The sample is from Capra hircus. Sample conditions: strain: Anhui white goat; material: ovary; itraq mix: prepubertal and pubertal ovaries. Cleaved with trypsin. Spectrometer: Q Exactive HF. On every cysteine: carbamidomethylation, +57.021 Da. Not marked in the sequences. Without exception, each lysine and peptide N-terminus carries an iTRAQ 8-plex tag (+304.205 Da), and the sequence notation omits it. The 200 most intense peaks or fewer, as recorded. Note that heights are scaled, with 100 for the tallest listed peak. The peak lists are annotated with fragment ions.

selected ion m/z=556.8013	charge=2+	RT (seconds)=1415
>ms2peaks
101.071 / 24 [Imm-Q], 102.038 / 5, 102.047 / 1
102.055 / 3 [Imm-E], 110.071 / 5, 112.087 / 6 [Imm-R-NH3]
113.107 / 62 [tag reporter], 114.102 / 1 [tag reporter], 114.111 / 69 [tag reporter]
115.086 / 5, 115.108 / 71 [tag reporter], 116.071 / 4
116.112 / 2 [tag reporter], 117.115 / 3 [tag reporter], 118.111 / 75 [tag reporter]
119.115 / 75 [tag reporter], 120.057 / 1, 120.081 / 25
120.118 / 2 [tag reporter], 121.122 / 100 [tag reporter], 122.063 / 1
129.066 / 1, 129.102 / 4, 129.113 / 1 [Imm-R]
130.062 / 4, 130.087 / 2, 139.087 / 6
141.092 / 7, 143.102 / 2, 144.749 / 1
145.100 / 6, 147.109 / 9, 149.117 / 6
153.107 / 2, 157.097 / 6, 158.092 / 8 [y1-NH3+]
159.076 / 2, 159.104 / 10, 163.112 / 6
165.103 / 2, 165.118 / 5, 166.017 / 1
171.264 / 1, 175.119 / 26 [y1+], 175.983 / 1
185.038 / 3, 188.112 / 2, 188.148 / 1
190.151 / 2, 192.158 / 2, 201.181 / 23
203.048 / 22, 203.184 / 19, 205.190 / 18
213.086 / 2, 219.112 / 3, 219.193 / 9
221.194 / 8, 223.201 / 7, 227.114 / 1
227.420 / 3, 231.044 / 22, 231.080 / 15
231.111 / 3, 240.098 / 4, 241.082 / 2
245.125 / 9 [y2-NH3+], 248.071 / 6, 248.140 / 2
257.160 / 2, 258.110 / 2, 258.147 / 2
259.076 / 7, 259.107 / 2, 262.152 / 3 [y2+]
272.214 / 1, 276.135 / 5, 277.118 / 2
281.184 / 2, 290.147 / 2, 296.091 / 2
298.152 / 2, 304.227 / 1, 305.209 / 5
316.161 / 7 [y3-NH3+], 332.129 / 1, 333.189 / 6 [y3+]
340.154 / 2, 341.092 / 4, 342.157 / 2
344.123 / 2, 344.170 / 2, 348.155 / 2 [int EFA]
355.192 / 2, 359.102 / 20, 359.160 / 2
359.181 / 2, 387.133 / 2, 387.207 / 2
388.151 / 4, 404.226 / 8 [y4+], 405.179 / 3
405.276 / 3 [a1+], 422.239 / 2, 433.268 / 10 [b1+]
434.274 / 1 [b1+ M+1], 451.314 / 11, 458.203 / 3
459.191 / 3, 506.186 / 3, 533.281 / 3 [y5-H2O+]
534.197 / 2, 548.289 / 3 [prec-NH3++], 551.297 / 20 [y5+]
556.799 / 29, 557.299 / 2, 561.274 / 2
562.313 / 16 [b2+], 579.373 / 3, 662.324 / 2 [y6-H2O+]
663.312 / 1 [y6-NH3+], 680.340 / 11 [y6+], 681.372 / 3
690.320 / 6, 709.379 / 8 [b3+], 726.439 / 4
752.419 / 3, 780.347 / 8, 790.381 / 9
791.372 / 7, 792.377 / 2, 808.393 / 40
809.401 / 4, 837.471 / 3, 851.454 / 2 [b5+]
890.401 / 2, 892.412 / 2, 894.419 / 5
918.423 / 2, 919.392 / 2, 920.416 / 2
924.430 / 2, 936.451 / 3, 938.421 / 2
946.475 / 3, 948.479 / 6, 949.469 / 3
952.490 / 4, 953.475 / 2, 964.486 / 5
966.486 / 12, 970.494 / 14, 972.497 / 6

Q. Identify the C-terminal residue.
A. R, that is, arginine.

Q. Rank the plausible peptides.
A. QEFAASR [firm, 99%]